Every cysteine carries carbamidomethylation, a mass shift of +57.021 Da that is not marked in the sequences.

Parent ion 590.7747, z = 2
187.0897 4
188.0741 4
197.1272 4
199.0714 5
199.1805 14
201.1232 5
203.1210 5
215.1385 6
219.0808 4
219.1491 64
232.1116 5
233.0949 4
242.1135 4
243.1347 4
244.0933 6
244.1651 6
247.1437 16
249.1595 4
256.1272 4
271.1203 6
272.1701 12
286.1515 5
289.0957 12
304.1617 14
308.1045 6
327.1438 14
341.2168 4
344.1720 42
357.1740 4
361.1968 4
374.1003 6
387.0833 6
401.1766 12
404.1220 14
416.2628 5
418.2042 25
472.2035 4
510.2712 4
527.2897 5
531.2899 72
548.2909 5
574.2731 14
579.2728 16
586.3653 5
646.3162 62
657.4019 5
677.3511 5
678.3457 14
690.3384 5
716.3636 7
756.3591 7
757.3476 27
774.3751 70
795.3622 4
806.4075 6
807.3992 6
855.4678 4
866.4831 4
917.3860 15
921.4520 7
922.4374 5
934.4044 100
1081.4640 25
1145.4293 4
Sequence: VFCQDLNER
Confidence: 0.99
Modifications: only the fixed ones
Monoisotopic mass: 1179.5343 Da
Precursor error: +0.5 ppm
Explained intensity: 65%
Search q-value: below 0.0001
Protein match: Uncharacterized protein (LMXM_22_0210, E9AVK4)
Protein positions: 157-165
Taxon: Leishmania mexicana
Measured neutral mass: 1179.535 Da
Residues whose order the peaks leave open: E8-R9
Annotation:
304.1617 y2
418.2042 y3
531.2899 y4
646.3162 y5
774.3751 y6
934.4044 y7
1081.4640 y8
247.1437 b2
286.1515 y2-H2O
401.1766 y3-NH3
756.3591 y6-H2O
757.3476 y6-NH3
917.3860 y7-NH3
219.1491 a2
244.0933 QD internal
289.0957 CQ internal
308.1045 FC internal
357.1740 QDL internal
404.1220 CQD internal
472.2035 DLNE internal

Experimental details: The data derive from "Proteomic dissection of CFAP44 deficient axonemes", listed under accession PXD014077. This sample is of Leishmania mexicana MHOM/GT/2001/U1103 origin. The digestion used trypsin. Peptides were fragmented with HCD and the spectra were recorded on Q Exactive.